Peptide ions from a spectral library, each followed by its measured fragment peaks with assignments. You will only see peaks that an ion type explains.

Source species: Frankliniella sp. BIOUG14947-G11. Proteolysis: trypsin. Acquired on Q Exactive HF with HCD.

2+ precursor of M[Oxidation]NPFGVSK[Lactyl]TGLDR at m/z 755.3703
1. 120.081, 0.14 (imm(F))
2. 175.118, 0.18 (y1)
3. 198.087, 0.12 (b2-CH4SO)
4. 217.133, 0.09 (internal-PF-CO)
5. 245.058, 0.12 (b2-NH3)
6. 245.128, 0.10 (internal-PF)
7. 262.085, 0.69 (b2)
8. 342.112, 0.09 (b3-NH3)
9. 359.137, 0.15 (b3)
10. 401.217, 0.11 (internal-PFGV)
11. 460.249, 0.12 (y4)
12. 546.200, 0.12 (b5-NH3)
13. 561.298, 0.16 (y5)
14. 563.223, 0.07 (b5)
15. 624.832, 0.89 (y11^2+)
16. 746.858, 0.29 (p-NH3^2+)
17. 761.415, 0.11 (y6)
18. 848.447, 0.82 (y7)
19. 947.518, 0.12 (y8)
20. 1004.533, 0.67 (y9)
21. 1151.611, 0.38 (y10)
22. 1248.656, 1.00 (y11)
Reliability: 90%

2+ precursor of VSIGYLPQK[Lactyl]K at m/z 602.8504
1. 129.102, 0.20 (y1-H2O)
2. 130.086, 0.14 (y1-NH3)
3. 136.075, 0.29 (imm(Y))
4. 147.112, 0.14 (y1)
5. 159.112, 0.20 (a2)
6. 173.128, 0.28 (internal-SI-CO)
7. 187.107, 0.20 (b2)
8. 201.123, 0.14 (internal-SI)
9. 226.117, 0.10 (internal-PQ)
10. 329.181, 0.13 (internal-QK[Lactyl])
11. 334.175, 0.15 (internal-IGY)
12. 347.228, 0.23 (y2)
13. 572.339, 1.00 (y4)
14. 685.421, 0.36 (y5)
15. 848.484, 0.19 (y6)
16. 905.506, 0.65 (y7)
17. 1018.590, 0.23 (y8)
Reliability: 90%

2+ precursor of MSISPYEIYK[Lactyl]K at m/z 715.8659
1. 129.102, 0.09 (y1-H2O)
2. 130.087, 0.06 (y1-NH3)
3. 136.076, 0.15 (imm(Y))
4. 147.113, 0.13 (y1)
5. 173.128, 0.08 (internal-SI-CO)
6. 191.085, 0.18 (a2)
7. 201.069, 0.14 (b2-H2O)
8. 201.123, 0.17 (internal-SI)
9. 219.080, 0.33 (b2)
10. 261.123, 0.06 (internal-PY)
11. 270.145, 0.04 (internal-SIS-H2O)
12. 288.155, 0.18 (internal-SIS)
13. 314.153, 0.36 (b3-H2O)
14. 332.163, 0.11 (b3)
15. 347.229, 0.17 (y2)
16. 390.167, 0.10 (internal-PYE)
17. 401.186, 0.08 (b4-H2O)
18. 419.197, 0.10 (b4)
19. 503.249, 0.06 (internal-PYEI)
20. 506.771, 0.42 (y7^2+)
21. 510.292, 0.19 (y3)
22. 550.286, 0.10 (y8^2+)
23. 623.375, 0.15 (y4)
24. 666.312, 0.05 (internal-PYEIY)
25. 752.417, 0.14 (y5)
26. 915.478, 0.16 (y6)
27. 1012.532, 1.00 (y7)
28. 1099.567, 0.71 (y8)
29. 1212.642, 0.13 (y9)
30. 1299.682, 0.18 (y10)
Reliability: 90%